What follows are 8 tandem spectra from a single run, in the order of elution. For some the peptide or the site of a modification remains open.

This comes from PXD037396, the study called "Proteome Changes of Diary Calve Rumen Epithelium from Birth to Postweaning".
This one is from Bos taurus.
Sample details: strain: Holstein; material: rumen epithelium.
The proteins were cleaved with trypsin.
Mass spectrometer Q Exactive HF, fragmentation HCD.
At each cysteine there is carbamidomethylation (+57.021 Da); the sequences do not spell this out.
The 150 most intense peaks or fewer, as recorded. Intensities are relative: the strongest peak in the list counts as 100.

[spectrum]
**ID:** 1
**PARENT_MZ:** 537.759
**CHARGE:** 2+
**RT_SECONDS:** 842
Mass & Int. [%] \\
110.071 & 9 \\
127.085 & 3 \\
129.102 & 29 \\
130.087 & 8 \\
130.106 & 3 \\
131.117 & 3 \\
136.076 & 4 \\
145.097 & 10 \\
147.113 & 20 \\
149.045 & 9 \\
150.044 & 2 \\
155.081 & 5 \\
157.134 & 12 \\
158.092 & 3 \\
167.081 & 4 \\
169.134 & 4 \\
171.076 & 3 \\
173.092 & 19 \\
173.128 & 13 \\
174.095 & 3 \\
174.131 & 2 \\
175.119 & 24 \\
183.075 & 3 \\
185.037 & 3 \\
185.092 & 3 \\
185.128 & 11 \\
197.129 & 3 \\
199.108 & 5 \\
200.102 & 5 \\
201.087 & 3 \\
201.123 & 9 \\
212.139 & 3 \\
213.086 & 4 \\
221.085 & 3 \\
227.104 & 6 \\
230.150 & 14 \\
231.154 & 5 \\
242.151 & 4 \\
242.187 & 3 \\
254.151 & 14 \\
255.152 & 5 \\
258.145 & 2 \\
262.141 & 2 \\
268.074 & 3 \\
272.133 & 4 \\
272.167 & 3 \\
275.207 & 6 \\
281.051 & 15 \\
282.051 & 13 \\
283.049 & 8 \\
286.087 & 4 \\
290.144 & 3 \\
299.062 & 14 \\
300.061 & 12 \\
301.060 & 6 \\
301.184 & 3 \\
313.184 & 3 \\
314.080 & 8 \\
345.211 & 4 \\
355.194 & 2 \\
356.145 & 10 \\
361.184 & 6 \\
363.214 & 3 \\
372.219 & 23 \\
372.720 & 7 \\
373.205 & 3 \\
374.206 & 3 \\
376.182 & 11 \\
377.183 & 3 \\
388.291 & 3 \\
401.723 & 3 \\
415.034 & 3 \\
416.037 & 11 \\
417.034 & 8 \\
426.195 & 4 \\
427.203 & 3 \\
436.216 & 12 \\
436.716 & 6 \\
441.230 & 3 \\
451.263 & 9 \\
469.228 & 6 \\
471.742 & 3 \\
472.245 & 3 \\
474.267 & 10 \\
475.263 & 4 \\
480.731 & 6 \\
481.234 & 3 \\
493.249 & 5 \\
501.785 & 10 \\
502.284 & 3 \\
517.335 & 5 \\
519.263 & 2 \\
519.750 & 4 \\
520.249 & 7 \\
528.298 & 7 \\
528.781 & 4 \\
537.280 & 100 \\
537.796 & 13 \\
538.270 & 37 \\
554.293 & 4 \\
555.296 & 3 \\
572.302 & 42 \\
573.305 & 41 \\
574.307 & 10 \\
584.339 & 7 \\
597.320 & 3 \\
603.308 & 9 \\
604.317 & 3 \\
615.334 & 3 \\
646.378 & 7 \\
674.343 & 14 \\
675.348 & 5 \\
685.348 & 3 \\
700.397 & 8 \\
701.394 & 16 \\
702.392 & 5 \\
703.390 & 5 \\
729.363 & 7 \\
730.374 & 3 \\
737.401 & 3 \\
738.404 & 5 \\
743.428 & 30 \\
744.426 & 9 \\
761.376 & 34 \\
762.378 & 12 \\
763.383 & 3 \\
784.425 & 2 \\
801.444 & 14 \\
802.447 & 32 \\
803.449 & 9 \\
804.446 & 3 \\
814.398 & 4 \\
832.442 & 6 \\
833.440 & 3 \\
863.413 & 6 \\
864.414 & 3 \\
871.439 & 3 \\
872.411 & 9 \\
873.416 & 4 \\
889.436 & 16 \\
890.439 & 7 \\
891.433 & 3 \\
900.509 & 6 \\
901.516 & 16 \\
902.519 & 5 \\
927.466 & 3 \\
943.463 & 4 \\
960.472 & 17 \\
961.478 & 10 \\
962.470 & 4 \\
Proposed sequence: unknown
A peptide near this m/z would explain some peaks: IAQSAELADR (2+, m/z 537.28): 175.12 = y1, 185.13 = b2, 290.14 = y2, 313.18 = b3, 361.18 = y3, 474.27 = y4, 603.31 = y5, 674.34 = y6, 761.38 = y7, 784.43 = b8, 889.44 = y8, 960.47 = y9

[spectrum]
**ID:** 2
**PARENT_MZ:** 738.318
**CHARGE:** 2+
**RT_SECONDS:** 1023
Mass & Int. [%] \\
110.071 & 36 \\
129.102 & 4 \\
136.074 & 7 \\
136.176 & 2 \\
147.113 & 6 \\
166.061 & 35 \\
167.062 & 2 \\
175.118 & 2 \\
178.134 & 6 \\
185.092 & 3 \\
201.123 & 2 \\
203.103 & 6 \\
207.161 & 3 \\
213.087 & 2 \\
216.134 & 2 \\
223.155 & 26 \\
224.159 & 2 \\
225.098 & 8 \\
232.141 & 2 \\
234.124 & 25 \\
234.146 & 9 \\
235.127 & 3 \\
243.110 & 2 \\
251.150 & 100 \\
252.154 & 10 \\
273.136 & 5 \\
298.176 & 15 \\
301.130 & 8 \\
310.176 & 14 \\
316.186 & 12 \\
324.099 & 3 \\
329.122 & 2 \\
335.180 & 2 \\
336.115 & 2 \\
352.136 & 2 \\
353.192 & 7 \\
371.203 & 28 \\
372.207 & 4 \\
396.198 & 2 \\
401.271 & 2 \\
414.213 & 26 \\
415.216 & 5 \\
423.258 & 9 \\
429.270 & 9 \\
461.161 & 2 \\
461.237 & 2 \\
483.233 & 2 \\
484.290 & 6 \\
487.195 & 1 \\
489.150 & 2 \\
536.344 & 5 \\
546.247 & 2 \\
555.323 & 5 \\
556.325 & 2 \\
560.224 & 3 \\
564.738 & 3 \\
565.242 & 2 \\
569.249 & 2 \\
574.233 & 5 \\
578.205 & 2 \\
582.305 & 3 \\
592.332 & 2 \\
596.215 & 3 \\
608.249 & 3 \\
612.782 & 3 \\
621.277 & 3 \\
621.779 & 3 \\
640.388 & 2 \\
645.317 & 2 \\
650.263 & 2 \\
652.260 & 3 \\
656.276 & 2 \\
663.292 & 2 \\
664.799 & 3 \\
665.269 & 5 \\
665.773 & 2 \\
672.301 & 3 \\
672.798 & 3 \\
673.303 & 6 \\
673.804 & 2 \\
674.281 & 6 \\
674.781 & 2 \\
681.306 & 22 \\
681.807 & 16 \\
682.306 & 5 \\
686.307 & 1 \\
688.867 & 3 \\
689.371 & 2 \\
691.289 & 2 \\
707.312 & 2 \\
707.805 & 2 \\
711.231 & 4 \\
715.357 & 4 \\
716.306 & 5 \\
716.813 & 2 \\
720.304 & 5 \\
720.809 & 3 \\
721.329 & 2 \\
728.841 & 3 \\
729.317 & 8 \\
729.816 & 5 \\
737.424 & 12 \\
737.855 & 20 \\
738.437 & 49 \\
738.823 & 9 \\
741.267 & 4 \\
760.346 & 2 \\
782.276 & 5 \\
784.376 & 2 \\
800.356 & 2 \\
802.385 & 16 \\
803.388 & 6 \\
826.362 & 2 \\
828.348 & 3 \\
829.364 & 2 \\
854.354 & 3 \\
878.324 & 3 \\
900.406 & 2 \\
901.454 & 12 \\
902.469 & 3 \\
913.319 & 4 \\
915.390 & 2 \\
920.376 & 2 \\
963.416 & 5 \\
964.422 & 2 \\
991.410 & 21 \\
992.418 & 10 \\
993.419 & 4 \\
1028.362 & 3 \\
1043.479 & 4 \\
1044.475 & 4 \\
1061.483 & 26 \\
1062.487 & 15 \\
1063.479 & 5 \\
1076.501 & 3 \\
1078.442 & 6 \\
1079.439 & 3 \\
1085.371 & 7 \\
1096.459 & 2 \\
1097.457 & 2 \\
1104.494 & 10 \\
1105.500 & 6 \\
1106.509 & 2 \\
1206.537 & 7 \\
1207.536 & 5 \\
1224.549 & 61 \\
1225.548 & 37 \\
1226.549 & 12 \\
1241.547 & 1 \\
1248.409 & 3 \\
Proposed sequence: no confident match

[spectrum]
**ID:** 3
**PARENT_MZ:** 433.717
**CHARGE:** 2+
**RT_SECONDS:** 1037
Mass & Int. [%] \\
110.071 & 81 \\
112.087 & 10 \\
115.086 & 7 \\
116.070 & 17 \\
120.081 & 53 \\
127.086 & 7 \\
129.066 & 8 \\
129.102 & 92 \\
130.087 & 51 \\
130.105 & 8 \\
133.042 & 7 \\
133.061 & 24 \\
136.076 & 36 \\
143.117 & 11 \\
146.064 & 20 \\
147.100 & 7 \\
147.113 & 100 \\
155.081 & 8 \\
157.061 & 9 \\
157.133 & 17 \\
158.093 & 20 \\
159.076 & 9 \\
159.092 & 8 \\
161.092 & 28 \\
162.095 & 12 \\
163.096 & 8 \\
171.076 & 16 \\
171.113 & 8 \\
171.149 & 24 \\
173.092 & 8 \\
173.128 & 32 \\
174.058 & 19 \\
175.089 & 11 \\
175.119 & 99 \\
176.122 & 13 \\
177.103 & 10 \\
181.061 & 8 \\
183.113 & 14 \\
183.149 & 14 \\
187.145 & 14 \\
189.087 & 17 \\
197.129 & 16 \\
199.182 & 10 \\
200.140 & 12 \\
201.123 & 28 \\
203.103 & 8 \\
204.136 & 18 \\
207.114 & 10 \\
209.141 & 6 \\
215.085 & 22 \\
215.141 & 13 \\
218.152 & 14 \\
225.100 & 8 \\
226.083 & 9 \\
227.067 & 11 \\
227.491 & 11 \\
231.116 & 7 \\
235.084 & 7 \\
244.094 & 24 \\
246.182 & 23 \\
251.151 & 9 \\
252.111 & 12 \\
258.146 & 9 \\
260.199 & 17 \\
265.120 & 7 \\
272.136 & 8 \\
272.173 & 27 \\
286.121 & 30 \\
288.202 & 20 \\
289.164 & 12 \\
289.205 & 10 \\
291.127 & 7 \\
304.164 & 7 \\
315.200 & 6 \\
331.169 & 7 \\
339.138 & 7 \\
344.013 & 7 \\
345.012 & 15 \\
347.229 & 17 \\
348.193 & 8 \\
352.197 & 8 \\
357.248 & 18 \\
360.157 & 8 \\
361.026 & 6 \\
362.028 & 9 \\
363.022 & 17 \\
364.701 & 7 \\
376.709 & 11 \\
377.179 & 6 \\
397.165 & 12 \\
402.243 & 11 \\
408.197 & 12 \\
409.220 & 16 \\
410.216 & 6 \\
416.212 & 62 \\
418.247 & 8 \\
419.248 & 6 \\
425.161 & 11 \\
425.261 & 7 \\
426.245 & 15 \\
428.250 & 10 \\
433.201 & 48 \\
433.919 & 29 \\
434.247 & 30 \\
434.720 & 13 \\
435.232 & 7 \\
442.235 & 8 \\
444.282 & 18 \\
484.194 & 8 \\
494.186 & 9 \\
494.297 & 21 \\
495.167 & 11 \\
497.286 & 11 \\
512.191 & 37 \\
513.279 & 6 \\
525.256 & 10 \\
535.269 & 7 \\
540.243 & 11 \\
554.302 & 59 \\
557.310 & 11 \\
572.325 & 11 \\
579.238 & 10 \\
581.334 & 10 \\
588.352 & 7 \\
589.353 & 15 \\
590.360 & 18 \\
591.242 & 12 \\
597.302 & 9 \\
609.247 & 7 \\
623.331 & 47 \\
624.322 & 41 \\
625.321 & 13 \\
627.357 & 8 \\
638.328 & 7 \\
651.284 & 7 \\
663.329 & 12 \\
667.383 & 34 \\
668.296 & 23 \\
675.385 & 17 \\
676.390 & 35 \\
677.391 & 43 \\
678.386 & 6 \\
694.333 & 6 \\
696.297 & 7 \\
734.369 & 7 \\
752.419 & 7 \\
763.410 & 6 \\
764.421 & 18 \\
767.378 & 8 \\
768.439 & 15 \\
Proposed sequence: DQEFTVK
Assignment confidence: moderate
Peak assignments: 147.11 = y1, 129.10 = y1-18, 120.08 = imm(F), 130.09 = y1-17, 623.33 = y5, 244.09 = b2, 246.18 = y2, 494.30 = y4, 347.23 = y3, 227.07 = b2-17, 226.08 = b2-18, 130.11 = y1-18 iso1, 734.37 = y6-17
Looks chimeric with: VTLGAGPPR (2+, m/z 434.26): 175.12 = y1, 201.12 = b2, 272.17 = y2, 426.25 = y4, 497.29 = y5, 554.30 = y6, 768.44 = y8

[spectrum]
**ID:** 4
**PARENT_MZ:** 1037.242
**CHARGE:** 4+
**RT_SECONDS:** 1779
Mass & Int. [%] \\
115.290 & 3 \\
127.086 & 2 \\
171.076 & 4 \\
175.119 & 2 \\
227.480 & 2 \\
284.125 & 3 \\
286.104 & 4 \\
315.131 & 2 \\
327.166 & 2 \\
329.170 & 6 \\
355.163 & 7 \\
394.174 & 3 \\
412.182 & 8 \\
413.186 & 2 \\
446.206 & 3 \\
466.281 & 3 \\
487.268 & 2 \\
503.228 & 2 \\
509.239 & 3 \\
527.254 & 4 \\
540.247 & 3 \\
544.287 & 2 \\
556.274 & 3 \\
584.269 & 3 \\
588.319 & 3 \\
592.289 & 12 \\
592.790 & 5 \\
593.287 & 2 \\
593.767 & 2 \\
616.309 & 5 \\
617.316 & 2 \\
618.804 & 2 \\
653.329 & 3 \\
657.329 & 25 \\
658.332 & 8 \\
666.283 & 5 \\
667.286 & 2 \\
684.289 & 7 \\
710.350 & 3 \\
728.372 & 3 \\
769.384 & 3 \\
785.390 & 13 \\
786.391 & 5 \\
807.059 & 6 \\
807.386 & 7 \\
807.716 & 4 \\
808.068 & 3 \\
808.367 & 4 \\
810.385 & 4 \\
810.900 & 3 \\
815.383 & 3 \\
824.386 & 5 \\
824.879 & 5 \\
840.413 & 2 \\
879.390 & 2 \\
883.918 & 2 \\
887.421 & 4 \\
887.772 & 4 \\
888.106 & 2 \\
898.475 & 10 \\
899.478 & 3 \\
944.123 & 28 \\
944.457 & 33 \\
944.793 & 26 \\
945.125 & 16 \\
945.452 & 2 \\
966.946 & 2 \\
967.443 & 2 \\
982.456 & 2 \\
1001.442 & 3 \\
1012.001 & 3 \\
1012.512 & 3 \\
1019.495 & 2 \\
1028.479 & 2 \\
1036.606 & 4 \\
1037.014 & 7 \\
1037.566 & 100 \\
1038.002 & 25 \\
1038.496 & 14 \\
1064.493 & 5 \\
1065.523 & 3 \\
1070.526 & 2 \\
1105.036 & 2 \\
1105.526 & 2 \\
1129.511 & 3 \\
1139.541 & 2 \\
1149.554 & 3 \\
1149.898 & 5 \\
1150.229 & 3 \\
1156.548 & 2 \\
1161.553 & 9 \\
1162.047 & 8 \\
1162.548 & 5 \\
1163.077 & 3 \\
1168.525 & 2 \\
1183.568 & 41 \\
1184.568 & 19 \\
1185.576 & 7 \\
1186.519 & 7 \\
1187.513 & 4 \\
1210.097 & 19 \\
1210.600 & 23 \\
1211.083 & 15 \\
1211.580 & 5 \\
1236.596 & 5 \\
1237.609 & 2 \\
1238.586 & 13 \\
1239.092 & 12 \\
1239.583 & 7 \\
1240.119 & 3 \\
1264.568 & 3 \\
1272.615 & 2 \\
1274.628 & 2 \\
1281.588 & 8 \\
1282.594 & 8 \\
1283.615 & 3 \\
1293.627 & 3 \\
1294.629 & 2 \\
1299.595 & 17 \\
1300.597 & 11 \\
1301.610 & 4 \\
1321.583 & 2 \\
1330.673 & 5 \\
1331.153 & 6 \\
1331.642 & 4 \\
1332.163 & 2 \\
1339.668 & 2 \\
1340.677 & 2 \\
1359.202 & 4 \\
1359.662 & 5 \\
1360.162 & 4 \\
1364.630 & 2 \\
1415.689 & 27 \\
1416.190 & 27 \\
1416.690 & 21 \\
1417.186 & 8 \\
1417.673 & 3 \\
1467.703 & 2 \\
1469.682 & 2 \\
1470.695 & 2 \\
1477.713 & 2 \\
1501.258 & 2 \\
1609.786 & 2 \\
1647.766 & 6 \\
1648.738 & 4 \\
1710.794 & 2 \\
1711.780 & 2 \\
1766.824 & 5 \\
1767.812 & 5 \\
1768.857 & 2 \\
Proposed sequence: no confident match

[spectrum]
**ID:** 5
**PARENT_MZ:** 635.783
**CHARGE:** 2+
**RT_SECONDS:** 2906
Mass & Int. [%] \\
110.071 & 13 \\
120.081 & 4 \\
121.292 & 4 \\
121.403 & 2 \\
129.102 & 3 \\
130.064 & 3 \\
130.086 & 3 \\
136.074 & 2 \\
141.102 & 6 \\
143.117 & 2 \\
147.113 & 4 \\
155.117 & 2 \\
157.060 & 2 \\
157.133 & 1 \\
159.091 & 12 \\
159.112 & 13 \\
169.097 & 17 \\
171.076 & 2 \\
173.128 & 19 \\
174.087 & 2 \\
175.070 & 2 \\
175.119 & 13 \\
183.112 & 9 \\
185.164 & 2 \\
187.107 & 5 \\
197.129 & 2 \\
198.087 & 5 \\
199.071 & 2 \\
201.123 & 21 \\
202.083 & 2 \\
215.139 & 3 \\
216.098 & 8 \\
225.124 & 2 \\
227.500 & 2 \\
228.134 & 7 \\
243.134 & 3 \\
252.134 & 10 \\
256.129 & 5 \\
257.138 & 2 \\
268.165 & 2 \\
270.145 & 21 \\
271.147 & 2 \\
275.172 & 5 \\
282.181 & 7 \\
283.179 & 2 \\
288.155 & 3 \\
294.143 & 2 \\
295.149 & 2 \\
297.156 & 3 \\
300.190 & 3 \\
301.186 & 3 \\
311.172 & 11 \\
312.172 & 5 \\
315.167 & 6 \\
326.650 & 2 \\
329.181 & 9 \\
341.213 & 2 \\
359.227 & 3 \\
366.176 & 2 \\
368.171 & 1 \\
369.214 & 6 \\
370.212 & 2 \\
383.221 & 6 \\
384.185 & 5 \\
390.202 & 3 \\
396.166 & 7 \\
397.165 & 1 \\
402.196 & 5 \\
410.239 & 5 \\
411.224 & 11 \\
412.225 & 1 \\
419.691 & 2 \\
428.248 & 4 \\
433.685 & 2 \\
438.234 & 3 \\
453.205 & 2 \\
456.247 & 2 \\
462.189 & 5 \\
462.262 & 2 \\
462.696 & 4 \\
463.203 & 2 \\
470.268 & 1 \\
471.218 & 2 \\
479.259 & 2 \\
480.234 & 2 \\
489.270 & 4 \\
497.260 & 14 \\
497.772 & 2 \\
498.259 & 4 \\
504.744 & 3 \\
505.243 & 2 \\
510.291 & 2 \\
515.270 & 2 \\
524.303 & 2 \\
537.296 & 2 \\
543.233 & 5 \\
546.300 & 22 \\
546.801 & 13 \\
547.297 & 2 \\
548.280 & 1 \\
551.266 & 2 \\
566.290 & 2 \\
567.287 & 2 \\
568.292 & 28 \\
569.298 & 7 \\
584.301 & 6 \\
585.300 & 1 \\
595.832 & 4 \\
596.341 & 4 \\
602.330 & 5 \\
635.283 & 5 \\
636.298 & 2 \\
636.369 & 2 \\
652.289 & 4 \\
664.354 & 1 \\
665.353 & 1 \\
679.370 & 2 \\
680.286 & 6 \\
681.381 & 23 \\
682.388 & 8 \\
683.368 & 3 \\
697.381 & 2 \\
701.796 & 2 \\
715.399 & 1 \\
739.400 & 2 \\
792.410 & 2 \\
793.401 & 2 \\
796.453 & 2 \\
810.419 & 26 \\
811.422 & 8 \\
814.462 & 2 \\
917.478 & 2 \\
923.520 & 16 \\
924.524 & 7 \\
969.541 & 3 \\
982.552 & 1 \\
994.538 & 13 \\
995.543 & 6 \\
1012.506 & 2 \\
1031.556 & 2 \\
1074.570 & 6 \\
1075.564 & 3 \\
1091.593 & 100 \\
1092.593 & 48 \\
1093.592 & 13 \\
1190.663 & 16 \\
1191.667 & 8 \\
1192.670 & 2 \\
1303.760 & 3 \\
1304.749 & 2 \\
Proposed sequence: no peptide assigned
A peptide near this m/z would explain some peaks: ISSVQSIVPALEIANAHR (3+, m/z 635.69): 175.12 = y1, 201.12 = b2, 288.16 = b3, 497.26 = y4, 568.29 = y5, 681.38 = y6, 715.40 = b7, 810.42 = y7, 814.46 = b8, 982.55 = b10, 994.54 = y9, 1091.59 = y10, 1190.66 = y11

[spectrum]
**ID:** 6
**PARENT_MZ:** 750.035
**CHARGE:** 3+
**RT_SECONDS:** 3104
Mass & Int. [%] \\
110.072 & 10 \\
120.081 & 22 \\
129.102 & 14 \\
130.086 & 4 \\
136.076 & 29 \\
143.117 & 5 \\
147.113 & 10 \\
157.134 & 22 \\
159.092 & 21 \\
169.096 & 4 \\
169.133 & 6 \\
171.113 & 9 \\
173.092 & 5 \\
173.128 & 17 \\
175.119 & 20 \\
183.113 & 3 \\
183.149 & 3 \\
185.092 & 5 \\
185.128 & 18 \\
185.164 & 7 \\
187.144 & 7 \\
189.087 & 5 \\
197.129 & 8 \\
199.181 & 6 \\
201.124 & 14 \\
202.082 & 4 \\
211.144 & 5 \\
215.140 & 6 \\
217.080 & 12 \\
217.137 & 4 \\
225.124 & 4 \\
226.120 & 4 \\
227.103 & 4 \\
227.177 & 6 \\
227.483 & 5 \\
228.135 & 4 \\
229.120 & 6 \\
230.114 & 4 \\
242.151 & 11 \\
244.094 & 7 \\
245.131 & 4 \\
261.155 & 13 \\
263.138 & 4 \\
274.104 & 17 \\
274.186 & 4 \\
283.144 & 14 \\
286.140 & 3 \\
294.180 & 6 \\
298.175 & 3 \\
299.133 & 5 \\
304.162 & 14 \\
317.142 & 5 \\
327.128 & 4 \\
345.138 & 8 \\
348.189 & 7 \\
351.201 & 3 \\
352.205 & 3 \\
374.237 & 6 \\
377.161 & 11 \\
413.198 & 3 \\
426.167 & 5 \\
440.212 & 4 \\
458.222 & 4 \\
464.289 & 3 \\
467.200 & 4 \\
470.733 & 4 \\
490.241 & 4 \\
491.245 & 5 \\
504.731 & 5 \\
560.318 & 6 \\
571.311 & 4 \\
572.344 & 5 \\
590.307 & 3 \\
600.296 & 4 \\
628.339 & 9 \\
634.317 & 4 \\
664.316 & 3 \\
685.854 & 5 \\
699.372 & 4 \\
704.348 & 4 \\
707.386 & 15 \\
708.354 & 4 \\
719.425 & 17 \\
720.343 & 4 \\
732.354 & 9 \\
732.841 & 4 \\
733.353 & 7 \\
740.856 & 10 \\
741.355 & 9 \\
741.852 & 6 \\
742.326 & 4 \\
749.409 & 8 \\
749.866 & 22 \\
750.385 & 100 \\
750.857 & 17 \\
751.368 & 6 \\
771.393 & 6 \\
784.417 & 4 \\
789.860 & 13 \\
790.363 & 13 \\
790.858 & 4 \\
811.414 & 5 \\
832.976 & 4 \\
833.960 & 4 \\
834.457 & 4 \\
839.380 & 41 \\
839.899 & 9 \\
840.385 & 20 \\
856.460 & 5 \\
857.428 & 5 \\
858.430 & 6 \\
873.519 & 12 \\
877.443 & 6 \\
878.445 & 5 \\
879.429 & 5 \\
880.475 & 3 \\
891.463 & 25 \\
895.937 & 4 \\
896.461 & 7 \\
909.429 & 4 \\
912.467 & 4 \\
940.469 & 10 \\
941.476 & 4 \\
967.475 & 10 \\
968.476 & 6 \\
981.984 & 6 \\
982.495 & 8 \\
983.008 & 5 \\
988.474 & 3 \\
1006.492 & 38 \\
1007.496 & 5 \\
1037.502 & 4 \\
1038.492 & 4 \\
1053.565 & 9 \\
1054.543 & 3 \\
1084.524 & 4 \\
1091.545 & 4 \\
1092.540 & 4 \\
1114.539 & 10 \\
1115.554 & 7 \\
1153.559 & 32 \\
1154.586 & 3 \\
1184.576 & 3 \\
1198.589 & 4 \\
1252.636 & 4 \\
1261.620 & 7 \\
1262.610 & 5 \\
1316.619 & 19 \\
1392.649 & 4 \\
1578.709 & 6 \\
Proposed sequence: no reliable match
A peptide near this m/z would explain some peaks: AIYFDGDFGQIVR (2+, m/z 750.88): 175.12 = y1, 185.13 = b2, 274.19 = y2, 348.19 = b3, 719.43 = y6, 891.46 = y8, 1006.49 = y9, 1153.56 = y10, 1316.62 = y11

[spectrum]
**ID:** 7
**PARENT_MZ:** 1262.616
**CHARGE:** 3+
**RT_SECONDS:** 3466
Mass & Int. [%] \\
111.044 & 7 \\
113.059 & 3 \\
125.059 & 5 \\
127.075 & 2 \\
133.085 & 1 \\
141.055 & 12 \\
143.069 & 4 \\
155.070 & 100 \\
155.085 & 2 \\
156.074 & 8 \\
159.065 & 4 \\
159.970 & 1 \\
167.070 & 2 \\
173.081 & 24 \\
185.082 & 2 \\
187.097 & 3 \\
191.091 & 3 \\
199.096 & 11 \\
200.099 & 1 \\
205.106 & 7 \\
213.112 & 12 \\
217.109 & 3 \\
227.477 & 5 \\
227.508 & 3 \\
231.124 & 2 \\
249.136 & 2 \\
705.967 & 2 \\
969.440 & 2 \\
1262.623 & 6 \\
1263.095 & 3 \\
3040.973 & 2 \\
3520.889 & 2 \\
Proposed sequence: no reliable match

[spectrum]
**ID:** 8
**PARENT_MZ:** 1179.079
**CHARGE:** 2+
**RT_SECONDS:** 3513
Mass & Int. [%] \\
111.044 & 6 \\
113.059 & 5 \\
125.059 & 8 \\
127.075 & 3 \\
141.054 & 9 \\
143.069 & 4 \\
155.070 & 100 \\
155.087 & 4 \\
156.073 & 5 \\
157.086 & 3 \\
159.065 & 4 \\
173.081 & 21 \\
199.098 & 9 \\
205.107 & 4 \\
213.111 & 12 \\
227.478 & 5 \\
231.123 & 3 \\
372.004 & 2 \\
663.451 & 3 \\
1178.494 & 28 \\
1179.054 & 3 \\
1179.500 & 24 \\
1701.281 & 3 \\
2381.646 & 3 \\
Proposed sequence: not identified